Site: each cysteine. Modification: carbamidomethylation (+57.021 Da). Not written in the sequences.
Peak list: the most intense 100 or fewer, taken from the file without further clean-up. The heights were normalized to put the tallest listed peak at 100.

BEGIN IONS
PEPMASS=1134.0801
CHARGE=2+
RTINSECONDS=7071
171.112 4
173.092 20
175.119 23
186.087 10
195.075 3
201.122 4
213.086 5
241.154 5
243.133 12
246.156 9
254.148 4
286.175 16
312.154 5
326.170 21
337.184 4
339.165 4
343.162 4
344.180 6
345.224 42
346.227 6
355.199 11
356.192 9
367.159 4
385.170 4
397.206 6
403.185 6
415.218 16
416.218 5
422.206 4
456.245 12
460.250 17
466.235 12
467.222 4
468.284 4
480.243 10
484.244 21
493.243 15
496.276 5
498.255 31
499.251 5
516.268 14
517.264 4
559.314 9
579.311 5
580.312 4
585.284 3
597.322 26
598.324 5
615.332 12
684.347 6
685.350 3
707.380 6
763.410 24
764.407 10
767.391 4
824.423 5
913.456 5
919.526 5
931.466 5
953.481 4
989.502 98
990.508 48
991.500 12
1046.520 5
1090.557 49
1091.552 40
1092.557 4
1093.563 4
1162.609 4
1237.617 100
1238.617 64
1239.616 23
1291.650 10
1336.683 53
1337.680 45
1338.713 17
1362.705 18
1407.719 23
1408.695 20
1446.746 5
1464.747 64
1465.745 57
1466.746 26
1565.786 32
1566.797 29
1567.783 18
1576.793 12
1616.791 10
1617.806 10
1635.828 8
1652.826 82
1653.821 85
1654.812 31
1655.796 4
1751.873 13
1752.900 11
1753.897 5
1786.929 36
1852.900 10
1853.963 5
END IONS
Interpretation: TAIETVSTGAVFTPEGFVDVAR
How sure: 0.99
Chemical formula: C101H159N25O34
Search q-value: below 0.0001
From protein: DNA-binding response regulator, LuxR family (SPO1507, Q5LTA7)
Residues: 125-146
Precursor neutral mass: 2266.146 Da
Peaks accounted for:
- 171.112: internal-AV
- 173.092: b2
- 175.119: y1
- 201.122: internal-TV
- 243.133: internal-IE
- 246.156: y2
- 286.175: b3
- 326.170: internal-IET-H2O
- 344.180: internal-IET
- 345.224: y3
- 346.227: y3 isotope
- 385.170: internal-TPEG
- 397.206: b4-H2O
- 415.218: b4
- 416.218: b4 isotope
- 460.250: y4
- 498.255: b5-H2O
- 516.268: b5
- 559.314: y5
- 597.322: b6-H2O
- 598.324: b6-H2O isotope
- 615.332: b6
- 684.347: b7-H2O
- 685.350: b7-H2O isotope
- 763.410: y7
- 764.407: y7 isotope
- 913.456: b10-H2O
- 931.466: b10
- 989.502: y9
- 990.508: y9 isotope
- 1090.557: y10
- 1091.552: y10 isotope
- 1092.557: y10 2nd isotope
- 1093.563: y10 3rd isotope
- 1237.617: y11
- 1238.617: y11 isotope
- 1239.616: y11 2nd isotope
- 1336.683: y12
- 1337.680: y12 isotope
- 1407.719: y13
- 1446.746: y14-H2O
- 1464.747: y14
- 1465.745: y14 isotope
- 1466.746: y14 2nd isotope
- 1565.786: y15
- 1566.797: y15 isotope
- 1652.826: y16
- 1653.821: y16 isotope
- 1654.812: y16 2nd isotope
- 1751.873: y17

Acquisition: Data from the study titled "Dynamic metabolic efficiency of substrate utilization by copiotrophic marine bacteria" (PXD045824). The study covers Alteromonas macleodii and Ruegeria pomeroyi DSS-3. Sample conditions: strain: DSS-3; material: cells; medium: acetate. Peptides were generated by digestion with trypsin. Note that the instrument was Orbitrap Fusion.